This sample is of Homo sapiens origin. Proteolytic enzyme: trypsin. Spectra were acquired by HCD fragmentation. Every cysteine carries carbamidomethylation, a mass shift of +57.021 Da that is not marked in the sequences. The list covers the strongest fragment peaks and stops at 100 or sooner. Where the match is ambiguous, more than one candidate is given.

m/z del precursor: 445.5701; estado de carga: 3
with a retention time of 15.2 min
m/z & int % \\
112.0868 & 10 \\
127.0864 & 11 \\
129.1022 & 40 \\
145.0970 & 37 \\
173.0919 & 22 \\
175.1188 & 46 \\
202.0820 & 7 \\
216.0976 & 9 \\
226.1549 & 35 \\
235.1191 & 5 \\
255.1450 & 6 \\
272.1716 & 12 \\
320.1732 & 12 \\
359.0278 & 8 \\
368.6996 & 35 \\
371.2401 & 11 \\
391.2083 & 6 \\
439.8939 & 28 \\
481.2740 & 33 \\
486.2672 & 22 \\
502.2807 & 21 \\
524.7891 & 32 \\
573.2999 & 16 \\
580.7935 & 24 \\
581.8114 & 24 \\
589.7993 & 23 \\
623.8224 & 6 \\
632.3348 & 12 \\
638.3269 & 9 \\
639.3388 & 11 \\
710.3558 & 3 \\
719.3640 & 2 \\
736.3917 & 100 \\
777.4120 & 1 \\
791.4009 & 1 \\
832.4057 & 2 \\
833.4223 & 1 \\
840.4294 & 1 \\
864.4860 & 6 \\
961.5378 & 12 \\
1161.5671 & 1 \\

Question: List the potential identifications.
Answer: ATNSPKPHMVPR [confident]

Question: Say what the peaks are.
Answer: R-NH3 immonium = 112.0868 | a2 = 145.0970 | b2 = 173.0919 | y1 = 175.1188 | NS internal = 202.0820 | TN internal = 216.0976 | PK internal = 226.1549 | PH internal = 235.1191 | y2-NH3 = 255.1450 | y2 = 272.1716 | y5^2 = 320.1732 | y6^2 = 368.6996 | y3 = 371.2401 | parent-NH3^3 = 439.8939 | y8^2 = 481.2740 | y4 = 502.2807 | y9^2 = 524.7891 | y10-NH3^2 = 573.2999 | b11^2 = 580.7935 | y10^2 = 581.8114 | y11-NH3^2 = 623.8224 | y11^2 = 632.3348 | y5 = 639.3388 | y6-NH3 = 719.3640 | y6 = 736.3917 | b8 = 833.4223 | y7 = 864.4860 | y8 = 961.5378

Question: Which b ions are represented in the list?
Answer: b2, b8 and b11.

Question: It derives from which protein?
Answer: Ankyrin repeat domain-containing protein 17 (ANKRD17, O75179), residues 1937 to 1948.

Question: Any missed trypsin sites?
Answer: No site was missed.